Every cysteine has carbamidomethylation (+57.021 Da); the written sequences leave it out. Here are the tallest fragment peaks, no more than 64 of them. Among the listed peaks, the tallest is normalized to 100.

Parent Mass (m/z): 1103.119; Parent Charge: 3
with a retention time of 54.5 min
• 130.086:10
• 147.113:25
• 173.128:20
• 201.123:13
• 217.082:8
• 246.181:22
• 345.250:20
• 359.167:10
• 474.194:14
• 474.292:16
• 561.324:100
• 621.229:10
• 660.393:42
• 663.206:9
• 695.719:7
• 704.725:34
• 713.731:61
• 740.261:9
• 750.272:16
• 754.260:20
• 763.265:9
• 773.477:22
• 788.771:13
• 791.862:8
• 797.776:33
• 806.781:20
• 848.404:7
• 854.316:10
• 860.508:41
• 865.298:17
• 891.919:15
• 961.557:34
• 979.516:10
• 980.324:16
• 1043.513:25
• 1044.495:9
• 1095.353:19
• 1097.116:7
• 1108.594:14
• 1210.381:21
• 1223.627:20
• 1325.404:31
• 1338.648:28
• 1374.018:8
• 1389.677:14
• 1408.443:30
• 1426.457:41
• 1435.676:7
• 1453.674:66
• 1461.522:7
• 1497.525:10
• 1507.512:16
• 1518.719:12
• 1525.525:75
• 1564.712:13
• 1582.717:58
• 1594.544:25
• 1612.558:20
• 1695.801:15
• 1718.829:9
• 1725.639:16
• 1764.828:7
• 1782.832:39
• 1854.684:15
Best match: RSDDM[Oxidation]EDDDDDTVSLEDDDM[Oxidation]TSLVSEVVK (secure)
Modifications: oxidation on M5 and oxidation on M20 | Molecular formula: C129H207N33O64S2 | Calculated monoisotopic mass: 3306.3399 Da | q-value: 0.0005 | Taxon: Caenorhabditis elegans | Observed mass: 3306.335 Da | Stretches of unproven order: R1-D3
Peak labels: 147.113 is y1, 246.181 is y2, 345.250 is y3, 173.128 is y3++, 474.292 is y4, 561.324 is y5, 660.393 is y6, 773.477 is y7, 860.508 is y8, 961.557 is y9, 1108.594 is y10, 1223.627 is y11, 1338.648 is y12, 1453.674 is y13, 1582.717 is y14, 791.862 is y14++, 1695.801 is y15, 848.404 is y15++, 1782.832 is y16, 891.919 is y16++, 359.167 is b3, 474.194 is b4, 621.229 is b5, 750.272 is b6, 865.298 is b7, 980.324 is b8, 1095.353 is b9, 1210.381 is b10, 1325.404 is b11, 663.206 is b11++, 1426.457 is b12, 713.731 is b12++, 1525.525 is b13, 763.265 is b13++, 1612.558 is b14, 806.781 is b14++, 1725.639 is b15, 1854.684 is b16, 1374.018 is b24++, 130.086 is y1-NH3, 1389.677 is y13-CH4SO, 1518.719 is y14-CH4SO, 1564.712 is y14-H2O, 1718.829 is y16-CH4SO, 1764.828 is y16-H2O, 1408.443 is b12-H2O, 704.725 is b12-H2O++, 1461.522 is b13-CH4SO, 1507.512 is b13-H2O, 754.260 is b13-H2O++, 1594.544 is b14-H2O, 797.776 is b14-H2O++, 854.316 is b15-H2O++, 1497.525 is a13, 1097.116 is p-H2O+++, 201.123 is int TV, 217.082 is int DT

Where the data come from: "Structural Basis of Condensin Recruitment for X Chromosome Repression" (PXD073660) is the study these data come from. Taxonomy: Caenorhabditis elegans. Experimental condition: treatment: BS3 cross-linking; dose: 0.5 mM BS3; extract: in-gel trypsin digest of cross-linked bands. The proteins had been digested by trypsin. Spectra were acquired on Orbitrap Ascend.